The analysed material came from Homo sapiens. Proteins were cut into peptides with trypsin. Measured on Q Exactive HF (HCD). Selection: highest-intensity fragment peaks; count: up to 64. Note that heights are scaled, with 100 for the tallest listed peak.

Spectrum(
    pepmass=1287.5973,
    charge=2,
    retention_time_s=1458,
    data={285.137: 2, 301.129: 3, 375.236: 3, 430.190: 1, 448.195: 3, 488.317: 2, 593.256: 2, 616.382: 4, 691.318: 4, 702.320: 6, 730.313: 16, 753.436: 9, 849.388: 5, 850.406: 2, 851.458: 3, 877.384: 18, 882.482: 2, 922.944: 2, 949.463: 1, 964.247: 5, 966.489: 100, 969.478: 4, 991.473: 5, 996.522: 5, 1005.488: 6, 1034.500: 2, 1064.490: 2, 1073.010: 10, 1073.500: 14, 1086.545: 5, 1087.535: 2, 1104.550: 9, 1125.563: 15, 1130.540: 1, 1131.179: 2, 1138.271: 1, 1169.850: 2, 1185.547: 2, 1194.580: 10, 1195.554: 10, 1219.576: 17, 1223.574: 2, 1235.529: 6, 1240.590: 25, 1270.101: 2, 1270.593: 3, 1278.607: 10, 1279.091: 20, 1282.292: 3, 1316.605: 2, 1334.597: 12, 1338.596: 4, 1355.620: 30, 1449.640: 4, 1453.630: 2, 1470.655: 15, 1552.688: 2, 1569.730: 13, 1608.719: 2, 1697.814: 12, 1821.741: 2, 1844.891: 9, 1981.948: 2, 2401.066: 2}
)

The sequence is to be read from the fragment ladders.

Neutral mass 2573.180 Da (precursor m/z 1287.5973, 2+).

The y ions, taken from the C-terminus, build up from water plus a proton (19.018):
y ion 375.236: +356.218 = a gap, not read here
y ion 488.317: +113.081 = L/I
y ion 616.382: +128.065 = Q
y ion 753.436: +137.054 = H
y ion 882.482: +129.046 = E
y ion 996.522: +114.040 = N
y ion 1125.563: +129.041 = E
y ion 1240.590: +115.027 = D
y ion 1355.620: +115.030 = a mass that would fit D
y ion 1470.655: +115.035 = D
y ion 1569.730: +99.075 = V
y ion 1697.814: +128.084 = K
y ion 1844.891: +147.077 = F
y ion 1981.948: +137.057 = H
Step from the last y ion to MH+: 592.24 = a gap, not read here

b ladder (N-terminus first), start = proton (1.007):
b ion 430.190: +429.183 = a gap, not read here
b ion 593.256: +163.066 = Y
b ion 730.313: +137.057 = H
b ion 877.384: +147.071 = F
b ion 1005.488: +128.104 = K
b ion 1104.550: +99.062 = V
b ion 1219.576: +115.026 = D
b ion 1334.597: +115.021 = a mass that would fit D
b ion 1449.640: +115.043 = D

What the steps support is {429.183}YHFKVD{115.021}DENEHQL{356.218}; they leave the rest open. Any L could be I.

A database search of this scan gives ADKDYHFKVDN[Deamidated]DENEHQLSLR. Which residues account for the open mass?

429.183 = ADKD (calculated 429.186)
115.021 = N[Deamidated] (calculated 115.027)
356.218 = SLR (calculated 356.217)
The whole peptide comes to 2573.178 Da, against 2573.180 measured.

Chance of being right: 99%
Peak labels: 285.137 (int HF); 301.129 (int YH); 375.236 (y3); 430.190 (b4); 448.195 (int YHF); 488.317 (y4); 593.256 (b5); 616.382 (y5); 702.320 (a6); 730.313 (b6); 753.436 (y6); 849.388 (a7); 877.384 (b7); 882.482 (y7); 922.944 (y15^2+); 991.473 (y16^2+); 996.522 (y8); 1005.488 (b8); 1064.490 (y17-17^2+); 1073.010 (y17^2+); 1086.545 (b9-18); 1087.535 (b9-17); 1104.550 (b9); 1125.563 (y9); 1185.547 (y19-18^2+); 1194.580 (y19^2+); 1219.576 (b10); 1223.574 (y10-17); 1240.590 (y10); 1278.607 (precursor-18^2+); 1279.091 (precursor-17^2+); 1316.605 (b11-18); 1334.597 (b11); 1338.596 (y11-17); 1355.620 (y11); 1449.640 (b12); 1453.630 (y12-17); 1470.655 (y12); 1552.688 (y13-17); 1569.730 (y13); 1697.814 (y14); 1821.741 (b15); 1844.891 (y15); 1981.948 (y16)